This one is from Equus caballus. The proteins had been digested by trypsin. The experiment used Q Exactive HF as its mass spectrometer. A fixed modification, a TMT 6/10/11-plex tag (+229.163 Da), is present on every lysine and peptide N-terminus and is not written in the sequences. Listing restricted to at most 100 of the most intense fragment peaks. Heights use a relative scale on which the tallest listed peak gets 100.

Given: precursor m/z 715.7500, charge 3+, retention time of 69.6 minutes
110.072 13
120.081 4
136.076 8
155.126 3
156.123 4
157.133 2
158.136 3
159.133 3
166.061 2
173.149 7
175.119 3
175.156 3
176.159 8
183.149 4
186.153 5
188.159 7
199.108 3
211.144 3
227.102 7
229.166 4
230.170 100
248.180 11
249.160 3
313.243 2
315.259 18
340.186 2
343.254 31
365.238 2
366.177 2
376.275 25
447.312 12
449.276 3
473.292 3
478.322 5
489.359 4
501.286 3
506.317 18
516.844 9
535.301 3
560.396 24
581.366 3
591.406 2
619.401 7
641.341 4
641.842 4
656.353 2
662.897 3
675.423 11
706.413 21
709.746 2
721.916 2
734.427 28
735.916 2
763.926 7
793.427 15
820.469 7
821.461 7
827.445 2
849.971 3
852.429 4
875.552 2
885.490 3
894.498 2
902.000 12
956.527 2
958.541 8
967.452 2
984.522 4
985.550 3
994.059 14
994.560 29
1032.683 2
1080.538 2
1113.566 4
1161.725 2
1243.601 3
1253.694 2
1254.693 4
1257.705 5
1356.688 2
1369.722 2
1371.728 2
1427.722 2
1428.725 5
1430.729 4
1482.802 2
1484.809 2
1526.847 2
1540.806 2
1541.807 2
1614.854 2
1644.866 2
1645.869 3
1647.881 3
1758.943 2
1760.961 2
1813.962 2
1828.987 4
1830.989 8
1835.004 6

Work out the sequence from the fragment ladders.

The precursor ion at m/z 715.7500 carries charge 3+, so its neutral mass is 2144.228 Da.

y ladder from the C-terminus, baseline water + proton = 19.018:
y1 376.275: +357.257 = K(+229.16)
y2 447.312: +71.037 = A
y3 560.396: +113.084 = L/I
y4 675.423: +115.027 = D
y5 1032.683: +357.260 = K(+229.16)
y6 1161.725: +129.042 = E
y? 1526.847: +365.122 = a stretch of undetermined residues
From the last y ion to the whole peptide (MH+): 618.39 = a stretch of undetermined residues

We read the b series from the N-terminus, starting from a proton (1.007):
b1 343.254: +342.247 = L/I with the terminal +229.16
b2 506.317: +163.063 = Y
b3 619.401: +113.084 = L/I
b4 734.427: +115.026 = D
b5 821.461: +87.034 = S
b6 984.522: +163.061 = Y
b7 1113.566: +129.044 = E

LYIDSYEKDLAK matches; calculated mass 2144.234 Da. Note that the steps do not separate L from I.

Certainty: 0.99
Ions assigned:
136.076  imm(Y)
230.170  cleaved tag
315.259  a1
343.254  b1
376.275  y1
447.312  y2
473.292  int. KD
478.322  a2
506.317  b2
516.844  y5++
560.396  y3
581.366  y6++
591.406  a3
619.401  b3
662.897  y7++
675.423  y4
706.413  y8++
709.746  p-H2O+++
734.427  b4
735.916  b8++
763.926  y9++
793.427  b9++
820.469  y10++
821.461  b5
849.971  b10++
885.490  b11++
902.000  y11++
956.527  a6
984.522  b6
1032.683  y5
1113.566  b7
1161.725  y6
1526.847  y9